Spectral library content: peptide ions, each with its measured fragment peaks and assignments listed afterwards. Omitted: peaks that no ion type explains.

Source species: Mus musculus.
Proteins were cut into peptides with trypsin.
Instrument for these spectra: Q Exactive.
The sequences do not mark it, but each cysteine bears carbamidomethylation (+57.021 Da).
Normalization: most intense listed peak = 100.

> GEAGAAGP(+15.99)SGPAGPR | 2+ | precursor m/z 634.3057
#1 101.071/7 int. AG-CO
#2 102.055/10 Imm-E
#3 127.087/11 int. GP-CO
#4 129.066/29 int. AG
#5 143.081/7 int. AA
#6 155.082/28 int. GP
#7 159.076/25 a2
#8 171.076/5 int. GP(+15.99)
#9 175.119/7 y1
#10 183.077/7 int. EA-H2O
#11 187.071/62 b2
#12 200.103/35 int. AGA
#13 201.087/10 int. EA
#14 226.118/8 int. GPA
#15 240.098/8 b3-H2O
#16 255.145/5 y2-NH3
#17 257.125/11 int. GAAG
#18 258.108/27 b3
#19 271.140/6 int. AGAA
#20 272.171/6 y2
#21 283.140/12 int. GPAG
#22 297.119/6 b4-H2O
#23 312.166/8 y3-NH3
#24 315.130/11 b4
#25 329.193/8 y3
#26 355.161/7 int. P(+15.99)SGP
#27 358.173/8 a5
#28 368.156/5 b5-H2O
#29 377.696/11 y8^2
#30 386.167/9 b5
#31 497.283/11 y5
#32 554.306/13 y6
#33 641.338/10 y7
#34 737.359/5 y8-NH3
#35 754.384/60 y8
#36 811.406/100 y9
#37 882.443/66 y10
#38 953.480/12 y11
#39 1010.501/20 y12
#40 1081.543/9 y13
How sure: fairly confident